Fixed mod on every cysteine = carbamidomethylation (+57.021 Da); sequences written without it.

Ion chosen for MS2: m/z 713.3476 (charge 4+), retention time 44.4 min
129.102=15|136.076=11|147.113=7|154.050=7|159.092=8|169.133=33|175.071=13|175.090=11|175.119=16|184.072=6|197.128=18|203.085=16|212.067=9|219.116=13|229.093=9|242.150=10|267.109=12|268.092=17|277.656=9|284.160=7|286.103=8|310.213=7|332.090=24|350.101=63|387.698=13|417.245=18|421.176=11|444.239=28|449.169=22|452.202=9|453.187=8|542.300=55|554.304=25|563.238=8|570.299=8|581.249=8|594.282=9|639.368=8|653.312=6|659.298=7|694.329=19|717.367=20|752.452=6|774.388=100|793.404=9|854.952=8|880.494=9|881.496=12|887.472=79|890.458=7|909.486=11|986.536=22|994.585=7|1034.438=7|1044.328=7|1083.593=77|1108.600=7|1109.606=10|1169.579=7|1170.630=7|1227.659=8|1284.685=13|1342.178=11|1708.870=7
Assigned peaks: 175.12 [y1]; 417.25 [y3]; 554.30 [y4]; 277.66 [y4(2+)]; 717.37 [y5]; 774.39 [y6]; 387.70 [y6(2+)]; 887.47 [y7]; 444.24 [y7(2+)]; 986.54 [y8]; 1083.59 [y9]; 542.30 [y9(2+)]; 1170.63 [y10]; 1708.87 [y16]; 570.30 [y16(3+)]; 350.10 [b3]; 449.17 [b4]; 286.10 [b3-64]; 332.09 [b3-18]; 563.24 [b9-17(2+)]; 175.07 [a2]; 421.18 [a4]; 169.13 [internal PV-28]; 197.13 [internal PV]; 229.09 [internal NN]; 242.15 [internal IQ]; 267.11 [internal HE]; 284.16 [internal SPV]; 310.21 [internal PVI]; 452.20 [internal QWH]; 453.19 [internal WHE]; 581.25 [internal QWHE]; 136.08 [imm(Y)]; 159.09 [imm(W)]
Peptide call: DSM(+15.99)VIQWHEPVNNGGSPVIGYHLER
Confidence in the match: 0.99
Mods: oxidation on M3
Calculated mass: 2849.3555 Da
Mass error: +2.0 ppm
Share of listed intensity explained: 73%
Cleavages seen: 12 of 24

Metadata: Organism of origin: Homo sapiens. The sample: clinical group: histologically normal; time: fetal; material: heart; extract: basic reversed-phase peptide fractionation; method: basic reversed-phase fractionation, LTQ Orbitrap Elite; fraction: 10. Proteolysis was carried out with trypsin. Fragmentation was done with HCD.